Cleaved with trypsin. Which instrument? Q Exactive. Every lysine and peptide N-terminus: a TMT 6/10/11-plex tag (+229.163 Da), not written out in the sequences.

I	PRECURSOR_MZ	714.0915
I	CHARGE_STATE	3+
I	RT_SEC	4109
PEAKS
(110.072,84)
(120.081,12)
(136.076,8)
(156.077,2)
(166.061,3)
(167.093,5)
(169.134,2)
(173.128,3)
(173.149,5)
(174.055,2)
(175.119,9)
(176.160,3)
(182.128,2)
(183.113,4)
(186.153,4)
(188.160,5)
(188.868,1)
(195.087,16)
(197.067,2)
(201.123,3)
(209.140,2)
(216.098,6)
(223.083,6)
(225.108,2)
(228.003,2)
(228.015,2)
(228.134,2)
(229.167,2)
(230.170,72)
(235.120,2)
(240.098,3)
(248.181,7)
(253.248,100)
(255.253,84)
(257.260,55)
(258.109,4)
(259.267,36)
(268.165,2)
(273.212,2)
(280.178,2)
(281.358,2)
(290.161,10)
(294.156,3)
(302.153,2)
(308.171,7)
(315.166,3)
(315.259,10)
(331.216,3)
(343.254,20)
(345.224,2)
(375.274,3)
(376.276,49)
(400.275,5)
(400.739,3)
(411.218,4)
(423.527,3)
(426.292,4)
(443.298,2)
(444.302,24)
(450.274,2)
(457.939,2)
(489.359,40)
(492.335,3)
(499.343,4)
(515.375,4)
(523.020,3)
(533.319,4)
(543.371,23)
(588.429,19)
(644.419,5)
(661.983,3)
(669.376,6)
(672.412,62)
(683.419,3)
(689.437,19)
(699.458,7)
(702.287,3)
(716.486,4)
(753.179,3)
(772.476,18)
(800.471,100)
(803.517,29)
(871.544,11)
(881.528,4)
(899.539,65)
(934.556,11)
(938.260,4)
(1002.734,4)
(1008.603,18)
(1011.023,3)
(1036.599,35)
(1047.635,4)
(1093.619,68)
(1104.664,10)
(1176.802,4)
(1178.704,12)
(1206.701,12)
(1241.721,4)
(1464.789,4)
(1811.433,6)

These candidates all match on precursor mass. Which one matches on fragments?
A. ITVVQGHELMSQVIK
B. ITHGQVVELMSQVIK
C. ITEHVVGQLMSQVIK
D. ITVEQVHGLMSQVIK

Result: D, ITVEQVHGLMSQVIK. In terms of matched b and y ions, the counts are 13 for A, 12 for B, 12 for C and 19 for D.

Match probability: 0.99
Labelled peaks: b5 = 800.471, immonium H = 110.072, cleaved tag = 230.170, b8 = 1093.619, b6 = 899.539, b4 = 672.412, y1 = 376.276, y2 = 489.359, b7 = 1036.599, y5 = 803.517, b2 = 444.302, b3 = 543.371, b1 = 343.254, y3 = 588.429, a5 = 772.476, a7 = 1008.603, int. HG = 195.087, b9 = 1206.701, a9 = 1178.704, y6 = 934.556, a6 = 871.544, y8 = 1104.664, a1 = 315.259, int. HGL = 308.171, y4-NH3 = 699.458, int. SQ = 216.098, b10++ = 669.376, int. HG-CO = 167.093, a4 = 644.419, y4 = 716.486, int. EQ = 258.109, y7 = 1047.635, a3 = 515.375, y9 = 1241.721, b6-H2O = 881.528, b2-H2O = 426.292, int. TV-H2O = 183.113, int. TV-CO = 173.128, int. EQ-H2O = 240.098, int. VHG = 294.156, int. TV = 201.123, int. SQV = 315.166, int. GLM = 302.153, int. QV = 228.134